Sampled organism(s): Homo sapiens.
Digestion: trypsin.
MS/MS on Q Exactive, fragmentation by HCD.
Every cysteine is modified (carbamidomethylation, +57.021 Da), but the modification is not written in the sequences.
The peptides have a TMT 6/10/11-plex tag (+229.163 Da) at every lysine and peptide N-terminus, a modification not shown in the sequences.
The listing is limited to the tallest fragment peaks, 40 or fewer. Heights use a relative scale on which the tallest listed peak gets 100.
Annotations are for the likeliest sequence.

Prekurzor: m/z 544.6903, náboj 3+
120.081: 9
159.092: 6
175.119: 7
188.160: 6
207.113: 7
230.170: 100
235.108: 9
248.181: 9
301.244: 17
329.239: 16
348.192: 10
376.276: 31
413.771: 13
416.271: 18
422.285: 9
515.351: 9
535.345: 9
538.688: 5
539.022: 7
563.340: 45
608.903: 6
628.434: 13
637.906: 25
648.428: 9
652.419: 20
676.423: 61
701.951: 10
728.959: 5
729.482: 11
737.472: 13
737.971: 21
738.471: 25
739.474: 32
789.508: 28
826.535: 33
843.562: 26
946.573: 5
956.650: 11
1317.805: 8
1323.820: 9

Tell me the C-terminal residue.
K, that is, lysine.

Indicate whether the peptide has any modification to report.
No, none.

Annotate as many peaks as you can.
376.276 -> y1, 843.562 -> y5, 422.285 -> y5^2+, 956.650 -> y6, 608.903 -> y8^2+, 652.419 -> y9^2+, 329.239 -> b1, 416.271 -> b2, 563.340 -> b3, 676.423 -> b4, 789.508 -> b5, 515.351 -> y2-17, 628.434 -> y3-17, 729.482 -> y4-17, 826.535 -> y5-17, 413.771 -> y5-17^2+, 301.244 -> a1, 535.345 -> a3, 648.428 -> a4, 538.688 -> parent-18^3+, 539.022 -> parent-17^3+, 207.113 -> SF-28 internal, 235.108 -> SF internal, 348.192 -> SFL internal, 120.081 -> imm F, 230.170 -> whole tag

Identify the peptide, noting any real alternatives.
* VSFLLPTLRK - very high, 99%

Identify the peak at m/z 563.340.
It is b3 at m/z 563.340: the first 3 residues (VSF), charge 1+.

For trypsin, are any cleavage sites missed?
Count: 1. Location: after R9.